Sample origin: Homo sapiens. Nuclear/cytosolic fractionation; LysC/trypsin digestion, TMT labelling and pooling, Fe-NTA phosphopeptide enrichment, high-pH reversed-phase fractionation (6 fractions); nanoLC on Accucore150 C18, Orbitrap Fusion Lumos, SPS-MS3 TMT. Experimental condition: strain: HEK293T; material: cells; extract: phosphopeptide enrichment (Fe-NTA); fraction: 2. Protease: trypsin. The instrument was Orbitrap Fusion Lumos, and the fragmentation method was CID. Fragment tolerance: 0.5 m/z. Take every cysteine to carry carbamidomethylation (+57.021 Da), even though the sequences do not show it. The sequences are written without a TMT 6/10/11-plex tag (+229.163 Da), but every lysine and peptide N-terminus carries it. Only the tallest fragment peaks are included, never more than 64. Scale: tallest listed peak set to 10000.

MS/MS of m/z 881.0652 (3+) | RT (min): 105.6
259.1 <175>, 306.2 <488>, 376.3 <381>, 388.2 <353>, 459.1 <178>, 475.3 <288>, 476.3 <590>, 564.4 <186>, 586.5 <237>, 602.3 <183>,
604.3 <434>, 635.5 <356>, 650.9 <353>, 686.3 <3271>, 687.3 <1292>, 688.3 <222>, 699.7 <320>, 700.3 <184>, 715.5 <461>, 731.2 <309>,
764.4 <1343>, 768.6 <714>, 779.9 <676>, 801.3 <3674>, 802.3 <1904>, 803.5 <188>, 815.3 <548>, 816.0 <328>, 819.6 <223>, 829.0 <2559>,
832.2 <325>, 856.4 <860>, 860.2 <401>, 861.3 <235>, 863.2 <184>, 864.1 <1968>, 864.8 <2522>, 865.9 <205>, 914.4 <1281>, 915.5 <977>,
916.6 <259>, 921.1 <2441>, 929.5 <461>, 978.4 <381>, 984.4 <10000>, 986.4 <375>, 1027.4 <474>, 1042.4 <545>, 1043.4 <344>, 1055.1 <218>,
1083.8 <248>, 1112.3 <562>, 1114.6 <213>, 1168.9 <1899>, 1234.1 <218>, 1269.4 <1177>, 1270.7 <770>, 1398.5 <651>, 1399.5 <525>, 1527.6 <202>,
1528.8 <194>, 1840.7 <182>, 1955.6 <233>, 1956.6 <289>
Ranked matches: {"GEDAEES(+79.97)LEEEEALDPLGIMR": "99%"}
Explained intensity: 60%
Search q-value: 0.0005
From protein: HCLS1-binding protein 3 (HS1BP3, Q53T59)
Species: Homo sapiens
Order not fixed by the main ion series: G1-A4, L8-E9, P16-L17, G18-I19
Assigned peaks:
a1	259.1
y2	306.2
a2	388.2
y4	476.3
b4	602.3
b10-H3PO4++	650.9
y6	686.3
y6 M+1	687.3
b10++	699.7
b11-H3PO4++	715.5
b5	731.2
b11++	764.4
b12-H3PO4++	779.9
y7	801.3
y7 M+1	802.3
b13-H3PO4++	815.3
b12-H2O++	819.6
b12++	829.0
b6	860.2
b6 M+1	861.3
b13++	864.8
y8	914.4
b14++	921.1
b7	1027.4
b8-H3PO4	1042.4
b8-H3PO4 M+1	1043.4
y10	1114.6
b19++ or y20-H2O++	1168.9
b20++	1234.1
b9	1269.4
b10	1398.5
b10 M+1	1399.5
b11	1527.6
b11 M+1	1528.8
b14	1840.7
b15	1955.6
b15 M+1	1956.6